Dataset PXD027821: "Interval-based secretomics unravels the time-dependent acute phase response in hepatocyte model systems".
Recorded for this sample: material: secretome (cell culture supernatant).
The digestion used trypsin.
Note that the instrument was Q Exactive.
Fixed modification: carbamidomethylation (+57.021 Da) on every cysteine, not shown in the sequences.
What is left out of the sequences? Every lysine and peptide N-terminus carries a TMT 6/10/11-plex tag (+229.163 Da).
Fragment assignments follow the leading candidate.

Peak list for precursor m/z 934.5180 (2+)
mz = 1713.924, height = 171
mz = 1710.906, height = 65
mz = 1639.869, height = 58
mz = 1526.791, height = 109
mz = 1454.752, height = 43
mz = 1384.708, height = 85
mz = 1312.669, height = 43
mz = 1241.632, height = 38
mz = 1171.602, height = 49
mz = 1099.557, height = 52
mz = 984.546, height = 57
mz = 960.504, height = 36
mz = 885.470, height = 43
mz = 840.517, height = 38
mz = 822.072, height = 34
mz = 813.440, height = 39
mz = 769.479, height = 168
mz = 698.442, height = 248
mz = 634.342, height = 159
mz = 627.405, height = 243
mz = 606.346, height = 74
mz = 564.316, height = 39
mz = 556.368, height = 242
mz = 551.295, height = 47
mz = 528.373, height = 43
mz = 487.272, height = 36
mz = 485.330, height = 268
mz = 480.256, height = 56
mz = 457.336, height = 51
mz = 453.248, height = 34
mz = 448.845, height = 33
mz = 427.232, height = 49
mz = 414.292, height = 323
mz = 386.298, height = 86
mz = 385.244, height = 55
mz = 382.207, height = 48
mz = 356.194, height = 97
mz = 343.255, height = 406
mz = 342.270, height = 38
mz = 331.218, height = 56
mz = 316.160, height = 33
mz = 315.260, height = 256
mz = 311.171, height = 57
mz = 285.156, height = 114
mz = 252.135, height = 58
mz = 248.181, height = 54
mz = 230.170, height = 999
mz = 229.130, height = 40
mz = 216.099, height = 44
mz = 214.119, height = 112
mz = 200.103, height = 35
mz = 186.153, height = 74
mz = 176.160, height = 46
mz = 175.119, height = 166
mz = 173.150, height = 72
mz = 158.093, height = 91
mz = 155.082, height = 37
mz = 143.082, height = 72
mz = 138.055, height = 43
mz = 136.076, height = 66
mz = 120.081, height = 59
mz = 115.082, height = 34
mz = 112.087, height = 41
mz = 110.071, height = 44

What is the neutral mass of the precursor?
A neutral mass of 1867.021 Da follows from (m/z − 1.00728) × 2.

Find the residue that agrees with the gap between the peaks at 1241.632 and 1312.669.
A difference of 71.037 is observed; it matches alanine (A), residue mass 71.037.

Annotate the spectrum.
[(175.12, "y1"), (480.26, "y4"), (551.30, "y5"), (1099.56, "y10"), (1241.63, "y12"), (1312.67, "y13"), (1454.75, "y15"), (343.26, "b1"), (414.29, "b2"), (485.33, "b3"), (556.37, "b4"), (627.41, "b5"), (698.44, "b6"), (769.48, "b7"), (840.52, "b8"), (158.09, "y1-NH3"), (229.13, "y2-NH3"), (316.16, "y3-NH3"), (315.26, "a1"), (386.30, "a2"), (457.34, "a3"), (528.37, "a4"), (143.08, "internal AA"), (200.10, "internal AQ"), (214.12, "internal AAA"), (216.10, "internal QS"), (285.16, "internal AAAA"), (112.09, "immonium R-NH3"), (120.08, "immonium F"), (136.08, "immonium Y"), (230.17, "tag ion")]

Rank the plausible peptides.
LAAAAAAAQSVYAFSAR, probability 0.99

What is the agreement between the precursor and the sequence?
We calculate m/z 934.5150, so the error is +3.2 ppm.

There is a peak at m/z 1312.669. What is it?
For m/z 1312.669, the assignment is y13: the last 13 residues (AAAAQSVYAFSAR), charge 1+.